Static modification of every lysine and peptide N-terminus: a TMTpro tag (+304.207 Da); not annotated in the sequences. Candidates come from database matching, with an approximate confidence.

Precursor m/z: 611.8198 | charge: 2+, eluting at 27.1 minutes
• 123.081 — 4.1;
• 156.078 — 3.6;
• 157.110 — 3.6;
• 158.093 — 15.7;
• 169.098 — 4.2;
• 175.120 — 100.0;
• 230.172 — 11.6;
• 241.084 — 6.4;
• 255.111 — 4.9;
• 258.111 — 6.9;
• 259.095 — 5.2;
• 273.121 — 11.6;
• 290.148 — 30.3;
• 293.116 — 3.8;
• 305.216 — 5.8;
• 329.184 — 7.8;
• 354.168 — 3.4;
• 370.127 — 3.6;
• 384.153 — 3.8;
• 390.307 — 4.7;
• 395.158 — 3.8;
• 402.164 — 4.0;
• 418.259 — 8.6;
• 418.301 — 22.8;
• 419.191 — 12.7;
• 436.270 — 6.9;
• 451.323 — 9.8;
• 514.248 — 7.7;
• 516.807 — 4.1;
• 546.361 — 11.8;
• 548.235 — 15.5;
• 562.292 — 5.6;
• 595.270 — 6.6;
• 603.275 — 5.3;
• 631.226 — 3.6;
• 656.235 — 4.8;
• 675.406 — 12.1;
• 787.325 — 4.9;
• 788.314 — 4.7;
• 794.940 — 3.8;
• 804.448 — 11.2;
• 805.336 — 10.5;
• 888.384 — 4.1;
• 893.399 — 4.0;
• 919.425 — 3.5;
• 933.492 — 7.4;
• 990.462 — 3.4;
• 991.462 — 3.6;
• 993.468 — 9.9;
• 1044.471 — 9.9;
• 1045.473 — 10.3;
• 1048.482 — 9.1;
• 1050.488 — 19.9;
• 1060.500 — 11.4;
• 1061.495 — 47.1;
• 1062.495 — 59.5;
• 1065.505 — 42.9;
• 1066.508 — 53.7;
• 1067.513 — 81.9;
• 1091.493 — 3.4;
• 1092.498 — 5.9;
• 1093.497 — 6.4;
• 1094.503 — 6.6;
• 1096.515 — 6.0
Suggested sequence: LQEEEDR (99%)
Molecular formula: C44[13C]7H84N12[15N]2O20
Calculated mass: 1221.6162 Da
Precursor mass error: +7.2 ppm
Explained intensity: 35%
Bonds covered: 6 of 6
Precursor neutral mass: 1221.625 Da
Fragment assignments:
• 123.081 — 4.1 "n/a";
• 156.078 — 3.6 "n/a";
• 157.110 — 3.6 "y1-H2O";
• 158.093 — 15.7 "y1-NH3";
• 169.098 — 4.2 "n/a";
• 175.120 — 100.0 "y1";
• 230.172 — 11.6 "n/a";
• 241.084 — 6.4 "n/a";
• 255.111 — 4.9 "n/a";
• 258.111 — 6.9 "n/a";
• 259.095 — 5.2 "n/a";
• 273.121 — 11.6 "y2-NH3";
• 290.148 — 30.3 "y2";
• 293.116 — 3.8 "n/a";
• 305.216 — 5.8 "intact tag";
• 329.184 — 7.8 "n/a";
• 354.168 — 3.4 "n/a";
• 370.127 — 3.6 "n/a";
• 384.153 — 3.8 "n/a";
• 390.307 — 4.7 "a1";
• 395.158 — 3.8 "n/a";
• 402.164 — 4.0 "y3-NH3";
• 418.259 — 8.6 "n/a";
• 418.301 — 22.8 "b1";
• 419.191 — 12.7 "y3";
• 436.270 — 6.9 "n/a";
• 451.323 — 9.8 "n/a";
• 514.248 — 7.7 "n/a";
• 516.807 — 4.1 "n/a";
• 546.361 — 11.8 "b2";
• 548.235 — 15.5 "y4";
• 562.292 — 5.6 "n/a";
• 595.270 — 6.6 "n/a";
• 603.275 — 5.3 "n/a";
• 631.226 — 3.6 "n/a";
• 656.235 — 4.8 "n/a";
• 675.406 — 12.1 "b3";
• 787.325 — 4.9 "y6-H2O";
• 788.314 — 4.7 "y6-NH3";
• 794.940 — 3.8 "n/a";
• 804.448 — 11.2 "b4";
• 805.336 — 10.5 "y6";
• 888.384 — 4.1 "n/a";
• 893.399 — 4.0 "n/a";
• 919.425 — 3.5 "n/a";
• 933.492 — 7.4 "b5";
• 990.462 — 3.4 "n/a";
• 991.462 — 3.6 "n/a";
• 993.468 — 9.9 "n/a";
• 1044.471 — 9.9 "n/a";
• 1045.473 — 10.3 "n/a";
• 1048.482 — 9.1 "n/a";
• 1050.488 — 19.9 "n/a";
• 1060.500 — 11.4 "n/a";
• 1061.495 — 47.1 "n/a";
• 1062.495 — 59.5 "n/a";
• 1065.505 — 42.9 "n/a";
• 1066.508 — 53.7 "n/a";
• 1067.513 — 81.9 "n/a";
• 1091.493 — 3.4 "n/a";
• 1092.498 — 5.9 "n/a";
• 1093.497 — 6.4 "n/a";
• 1094.503 — 6.6 "n/a";
• 1096.515 — 6.0 "n/a"

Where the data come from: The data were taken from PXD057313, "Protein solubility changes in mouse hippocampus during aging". Species: Mus musculus. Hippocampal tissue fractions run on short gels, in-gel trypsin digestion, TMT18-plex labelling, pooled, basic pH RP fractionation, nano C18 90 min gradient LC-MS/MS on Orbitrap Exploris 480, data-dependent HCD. Recorded for this sample: run type: fraction series; material: hippocampus; fraction: 11. Proteins were subjected to digestion with trypsin. MS instrument: Orbitrap Exploris 480 | fragmentation: HCD.